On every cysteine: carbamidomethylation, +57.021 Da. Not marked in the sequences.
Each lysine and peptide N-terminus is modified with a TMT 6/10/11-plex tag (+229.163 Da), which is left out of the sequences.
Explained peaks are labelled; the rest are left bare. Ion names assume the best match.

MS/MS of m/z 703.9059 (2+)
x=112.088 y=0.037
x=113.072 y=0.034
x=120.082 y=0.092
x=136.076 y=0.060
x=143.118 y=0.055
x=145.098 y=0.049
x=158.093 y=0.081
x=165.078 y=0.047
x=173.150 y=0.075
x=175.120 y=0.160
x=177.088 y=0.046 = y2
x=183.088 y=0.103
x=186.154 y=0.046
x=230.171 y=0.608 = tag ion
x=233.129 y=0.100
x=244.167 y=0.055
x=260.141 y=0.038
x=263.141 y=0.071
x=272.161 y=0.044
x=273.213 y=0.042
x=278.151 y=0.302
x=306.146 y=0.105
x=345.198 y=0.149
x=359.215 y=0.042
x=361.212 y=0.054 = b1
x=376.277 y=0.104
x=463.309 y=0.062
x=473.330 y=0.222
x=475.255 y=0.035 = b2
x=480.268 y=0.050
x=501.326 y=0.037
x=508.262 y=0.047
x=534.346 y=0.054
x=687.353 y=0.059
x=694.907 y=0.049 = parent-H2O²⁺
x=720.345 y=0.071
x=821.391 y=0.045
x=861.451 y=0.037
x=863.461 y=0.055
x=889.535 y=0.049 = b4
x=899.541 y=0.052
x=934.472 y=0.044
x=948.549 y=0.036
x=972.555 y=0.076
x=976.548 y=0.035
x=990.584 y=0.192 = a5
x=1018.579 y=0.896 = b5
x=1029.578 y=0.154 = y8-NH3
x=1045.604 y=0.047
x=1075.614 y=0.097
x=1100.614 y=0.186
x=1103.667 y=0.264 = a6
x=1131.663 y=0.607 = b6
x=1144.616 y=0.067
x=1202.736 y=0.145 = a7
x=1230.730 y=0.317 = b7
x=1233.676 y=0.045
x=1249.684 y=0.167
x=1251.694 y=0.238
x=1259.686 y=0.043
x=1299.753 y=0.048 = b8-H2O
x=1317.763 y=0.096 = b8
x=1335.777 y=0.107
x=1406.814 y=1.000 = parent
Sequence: MNKGELVSA - 99%
Modifications: only the fixed ones
Elemental formula: C55[13C]8H109N13[15N]2O18S
Calculated monoisotopic mass: 1405.8005 Da
Error: -2.3 ppm
Share of listed intensity explained: 54%
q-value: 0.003
Species: Cupriavidus necator
Observed mass: 1405.797 Da
Cleavage: one end was not made by the enzyme
Order not fixed by the main ion series: K3-G4

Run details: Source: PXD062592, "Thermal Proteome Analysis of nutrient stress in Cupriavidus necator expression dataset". Sample: Cupriavidus necator H16. Sample details: strain: H16; material: cells. Proteolysis: trypsin. Analysis was carried out on Q Exactive. The software merged each recognised isotope cluster into one peak at charge 1.